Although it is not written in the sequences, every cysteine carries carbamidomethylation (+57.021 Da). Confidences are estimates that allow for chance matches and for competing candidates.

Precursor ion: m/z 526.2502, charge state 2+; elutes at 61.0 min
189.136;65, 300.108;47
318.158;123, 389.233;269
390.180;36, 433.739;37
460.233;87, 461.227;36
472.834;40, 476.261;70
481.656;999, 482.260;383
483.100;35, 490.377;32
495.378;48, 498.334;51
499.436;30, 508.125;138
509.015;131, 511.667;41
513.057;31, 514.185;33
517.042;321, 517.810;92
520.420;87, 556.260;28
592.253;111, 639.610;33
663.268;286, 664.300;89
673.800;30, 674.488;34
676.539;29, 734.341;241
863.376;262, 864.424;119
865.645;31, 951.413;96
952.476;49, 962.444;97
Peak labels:
* 318.158 = y3
* 460.233 = y5
* 592.253 = b5
* 663.268 = b6
* 734.341 = b7
* 863.376 = b8
* 962.444 = b9
Peptide matches: {"VETDFAAEVA": "85%"}
Molecular formula: C46H70N10O18 | Theoretical neutral mass: 1050.4870 Da | Mass error: -1.1 ppm | Cleavages seen: 5 of 9 | Source protein: Elongation factor Ts (tsf, P0A6P3) | Taxon: Escherichia coli | Neutral mass: 1050.486 Da | Peptide ends: one end was not made by the enzyme | Stretches of unproven order: V1-F5

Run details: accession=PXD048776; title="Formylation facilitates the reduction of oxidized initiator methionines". Organism of origin: Escherichia coli. Sample details: method: C18 nanoLC, Orbitrap Fusion Lumos, positive mode, DDA CID. The sample was digested using trypsin. These are CID spectra.